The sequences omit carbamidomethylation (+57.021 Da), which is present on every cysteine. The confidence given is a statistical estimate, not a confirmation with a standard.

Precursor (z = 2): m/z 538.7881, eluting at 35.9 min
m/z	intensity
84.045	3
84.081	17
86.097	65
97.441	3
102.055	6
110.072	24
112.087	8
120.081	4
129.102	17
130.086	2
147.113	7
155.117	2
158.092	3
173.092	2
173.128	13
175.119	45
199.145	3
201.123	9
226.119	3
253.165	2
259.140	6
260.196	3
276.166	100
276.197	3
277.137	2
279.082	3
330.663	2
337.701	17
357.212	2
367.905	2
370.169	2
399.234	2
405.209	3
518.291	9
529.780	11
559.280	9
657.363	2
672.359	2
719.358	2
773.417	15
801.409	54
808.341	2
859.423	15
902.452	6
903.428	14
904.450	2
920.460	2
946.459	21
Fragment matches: 175.119 is y1; 276.166 is y2; 405.209 is y3; 518.291 is y4; 337.701 is y5^2+; 201.123 is b2; 559.280 is b5; 672.359 is b6; 801.409 is b7; 902.452 is b8; 158.092 is y1-NH3; 259.140 is y2-NH3; 657.363 is y5-NH3; 859.423 is y7-NH3; 946.459 is y8-NH3; 173.128 is a2; 773.417 is a7; 529.780 is parent-H2O^2+; 399.234 is internal RLE; 84.045 is E-H2O immonium; 86.097 is L/I immonium; 102.055 is E immonium; 112.087 is R-NH3 immonium
Potential peptides:
1. LSSDRLETR [0.99]
Elemental formula: C43H77N15O17
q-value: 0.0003
Organism: Mus musculus
Observed mass: 1075.562 Da
Residues whose order the peaks leave open: L1-S2, S3-D4

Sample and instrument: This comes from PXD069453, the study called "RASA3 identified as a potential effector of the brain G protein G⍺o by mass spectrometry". Species sampled: Mus musculus. Sample conditions: material: whole brain lysate immunoprecipitate; treatment: anti-Gαo IP, GDP; dose: 100 µM nucleotide; extract: gel plug in-gel tryptic digest. The protein sample was treated with trypsin for digestion. Tandem mass spectra were obtained on Q Exactive Plus.